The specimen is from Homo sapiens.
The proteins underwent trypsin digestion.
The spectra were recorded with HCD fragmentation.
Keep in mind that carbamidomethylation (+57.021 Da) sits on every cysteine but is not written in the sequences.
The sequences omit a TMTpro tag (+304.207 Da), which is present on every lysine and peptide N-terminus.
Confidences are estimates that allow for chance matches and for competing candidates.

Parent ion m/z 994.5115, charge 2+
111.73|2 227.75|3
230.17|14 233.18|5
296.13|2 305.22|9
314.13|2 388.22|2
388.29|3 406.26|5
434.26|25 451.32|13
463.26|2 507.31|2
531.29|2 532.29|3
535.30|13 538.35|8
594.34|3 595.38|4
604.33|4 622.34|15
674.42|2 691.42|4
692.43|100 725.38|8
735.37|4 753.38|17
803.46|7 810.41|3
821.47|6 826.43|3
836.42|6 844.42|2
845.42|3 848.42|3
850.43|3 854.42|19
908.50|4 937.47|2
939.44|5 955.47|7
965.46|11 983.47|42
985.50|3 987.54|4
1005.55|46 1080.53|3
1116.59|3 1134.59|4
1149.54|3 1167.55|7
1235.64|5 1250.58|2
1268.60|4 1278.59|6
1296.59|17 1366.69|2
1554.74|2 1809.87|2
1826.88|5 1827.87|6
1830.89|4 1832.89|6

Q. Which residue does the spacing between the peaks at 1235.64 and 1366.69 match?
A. The two peaks differ by 131.05; this matches methionine (M), residue mass 131.04.

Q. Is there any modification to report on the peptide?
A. No, nothing to report.

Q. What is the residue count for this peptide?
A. Number of residues: 13.

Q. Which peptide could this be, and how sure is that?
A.
1. ETSMTEPSEPGSK, probability 99%

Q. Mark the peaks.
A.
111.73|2[?] 227.75|3[?]
230.17|14[?] 233.18|5[?]
296.13|2[int. EPS-H2O] 305.22|9[cleaved tag]
314.13|2[int. EPS] 388.22|2[?]
388.29|3[?] 406.26|5[a1]
434.26|25[b1] 451.32|13[y1]
463.26|2[?] 507.31|2[a2]
531.29|2[?] 532.29|3[?]
535.30|13[b2] 538.35|8[y2]
594.34|3[a3] 595.38|4[y3]
604.33|4[b3-H2O] 622.34|15[b3]
674.42|2[y4-H2O] 691.42|4[?]
692.43|100[y4] 725.38|8[a4]
735.37|4[b4-H2O] 753.38|17[b4]
803.46|7[y5-H2O] 810.41|3[?]
821.47|6[y5] 826.43|3[a5]
836.42|6[b5-H2O] 844.42|2[?]
845.42|3[?] 848.42|3[?]
850.43|3[?] 854.42|19[b5]
908.50|4[y6] 937.47|2[?]
939.44|5[?] 955.47|7[a6]
965.46|11[b6-H2O] 983.47|42[b6]
985.50|3[p-H2O++] 987.54|4[y7-H2O]
1005.55|46[y7] 1080.53|3[b7]
1116.59|3[y8-H2O] 1134.59|4[y8]
1149.54|3[b8-H2O] 1167.55|7[b8]
1235.64|5[y9] 1250.58|2[?]
1268.60|4[a9] 1278.59|6[b9-H2O]
1296.59|17[b9] 1366.69|2[y10]
1554.74|2[?] 1809.87|2[?]
1826.88|5[?] 1827.87|6[?]
1830.89|4[?] 1832.89|6[?]

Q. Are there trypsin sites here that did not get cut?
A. Zero.

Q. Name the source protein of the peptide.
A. G patch domain-containing protein 8 (GPATCH8, Q9UKJ3), residues 467 to 479.

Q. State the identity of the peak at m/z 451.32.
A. m/z 451.32 = y1; the last residue (K), charge 1+.

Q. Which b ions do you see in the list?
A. b1, b2, b3, b4, b5, b6, b7, b8 and b9.